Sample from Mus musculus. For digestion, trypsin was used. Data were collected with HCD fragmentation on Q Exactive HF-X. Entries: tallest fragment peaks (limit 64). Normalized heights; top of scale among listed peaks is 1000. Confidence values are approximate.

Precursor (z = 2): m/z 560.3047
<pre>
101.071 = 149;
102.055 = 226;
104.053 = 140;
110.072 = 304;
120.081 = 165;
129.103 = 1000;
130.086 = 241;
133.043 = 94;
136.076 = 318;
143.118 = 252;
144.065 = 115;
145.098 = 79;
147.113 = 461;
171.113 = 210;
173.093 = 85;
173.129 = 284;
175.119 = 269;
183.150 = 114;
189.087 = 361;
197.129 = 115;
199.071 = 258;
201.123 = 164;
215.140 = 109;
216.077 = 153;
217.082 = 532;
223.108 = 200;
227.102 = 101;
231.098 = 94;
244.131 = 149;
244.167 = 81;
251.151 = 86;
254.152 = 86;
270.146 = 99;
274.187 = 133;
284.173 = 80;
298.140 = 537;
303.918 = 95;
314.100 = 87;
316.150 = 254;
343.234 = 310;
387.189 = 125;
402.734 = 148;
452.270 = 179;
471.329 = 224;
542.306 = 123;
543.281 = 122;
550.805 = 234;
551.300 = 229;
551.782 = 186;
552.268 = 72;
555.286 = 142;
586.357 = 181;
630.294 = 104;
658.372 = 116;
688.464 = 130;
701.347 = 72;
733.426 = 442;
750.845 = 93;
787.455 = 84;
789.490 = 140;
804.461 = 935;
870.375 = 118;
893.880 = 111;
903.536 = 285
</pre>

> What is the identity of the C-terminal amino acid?
Lysine (K)

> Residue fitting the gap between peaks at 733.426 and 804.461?
The two peaks differ by 71.035; this matches alanine (A), residue mass 71.037.

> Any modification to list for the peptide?
None to report.

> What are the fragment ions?
120.08 immonium F | 129.10 y1-18 | 130.09 y1-17 | 143.12 internal-VA-28 | 147.11 y1 | 171.11 internal-VA | 173.13 internal-TV-28 | 189.09 a2 | 197.13 internal-PV | 199.07 b2-18 | 201.12 internal-TV | 217.08 b2 | 244.13 internal-DK | 298.14 b3-18 | 316.15 b3 | 343.23 y3 | 387.19 b4 | 402.73 y7^2 | 452.27 y8^2 | 471.33 y4 | 551.30 prec-18^2 | 586.36 y5 | 733.43 y6 | 804.46 y7 | 903.54 y8

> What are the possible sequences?
DTVAFDKPVK, 0.99